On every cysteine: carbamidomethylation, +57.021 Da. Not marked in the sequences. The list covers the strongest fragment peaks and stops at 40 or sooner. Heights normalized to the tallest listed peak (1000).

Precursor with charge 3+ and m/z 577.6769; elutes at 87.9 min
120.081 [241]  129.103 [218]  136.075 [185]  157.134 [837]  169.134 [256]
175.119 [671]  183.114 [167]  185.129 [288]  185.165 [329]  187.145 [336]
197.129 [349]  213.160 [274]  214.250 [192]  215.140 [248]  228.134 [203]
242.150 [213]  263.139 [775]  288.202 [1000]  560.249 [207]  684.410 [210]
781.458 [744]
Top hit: ALGAVPVLQTPPAIDIR [0.90]
Calculated mass: 1730.0091 Da | Intensity explained: 68% | Neutral mass: 1730.009 Da
Explained peaks:
120.081 [241](?)  129.103 [218](?)  136.075 [185](?)  157.134 [837](a2)  169.134 [256](int(VP-CO))
175.119 [671](y1)  183.114 [167](?)  185.129 [288](b2)  185.165 [329](int(VL-CO))  187.145 [336](?)
197.129 [349](int(VP))  213.160 [274](int(VL))  214.250 [192](?)  215.140 [248](?)  228.134 [203](int(GAV))
242.150 [213](b3)  263.139 [775](?)  288.202 [1000](y2)  560.249 [207](?)  684.410 [210](y6)
781.458 [744](y7)

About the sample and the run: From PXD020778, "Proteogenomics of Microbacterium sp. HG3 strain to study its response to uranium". The biological material was derived from Microbacterium sp. Experimental condition: strain: HG3. Proteolysis: trypsin. Spectra were acquired on Q Exactive HF.